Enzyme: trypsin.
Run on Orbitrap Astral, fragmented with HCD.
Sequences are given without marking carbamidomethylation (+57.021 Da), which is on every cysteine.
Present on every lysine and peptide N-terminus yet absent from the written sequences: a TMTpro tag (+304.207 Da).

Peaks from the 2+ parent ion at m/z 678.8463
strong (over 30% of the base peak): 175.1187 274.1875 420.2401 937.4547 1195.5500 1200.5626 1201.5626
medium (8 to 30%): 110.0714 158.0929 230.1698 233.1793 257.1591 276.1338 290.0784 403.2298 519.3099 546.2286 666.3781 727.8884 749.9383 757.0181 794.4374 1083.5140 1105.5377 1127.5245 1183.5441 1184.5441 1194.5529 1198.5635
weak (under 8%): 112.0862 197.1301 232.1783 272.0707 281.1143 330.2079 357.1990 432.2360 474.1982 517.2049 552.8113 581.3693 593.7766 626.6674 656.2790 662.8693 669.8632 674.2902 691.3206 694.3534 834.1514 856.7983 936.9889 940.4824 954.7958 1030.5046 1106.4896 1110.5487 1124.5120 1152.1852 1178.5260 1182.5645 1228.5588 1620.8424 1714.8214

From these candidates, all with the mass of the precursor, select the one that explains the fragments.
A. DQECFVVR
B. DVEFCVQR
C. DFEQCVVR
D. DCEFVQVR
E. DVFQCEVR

DVFQCEVR, listed as E. Matches among the b and y ions: 6 for A, 5 for B, 6 for C, 6 for D and 10 for E.

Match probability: 0.99
What each peak is: {"y7": 937.4547, "y1": 175.1187, "b1": 420.2401, "y2": 274.1875, "b3": 666.3781, "b4": 794.4374, "b2": 519.3099, "b6": 1083.5140, "y4-NH3": 546.2286, "y2-NH3": 257.1591, "y1-NH3": 158.0929, "y3": 403.2298, "immonium R-NH3": 112.0862, "y5": 691.3206, "y5-NH3": 674.2902, "internal QCEV": 517.2049}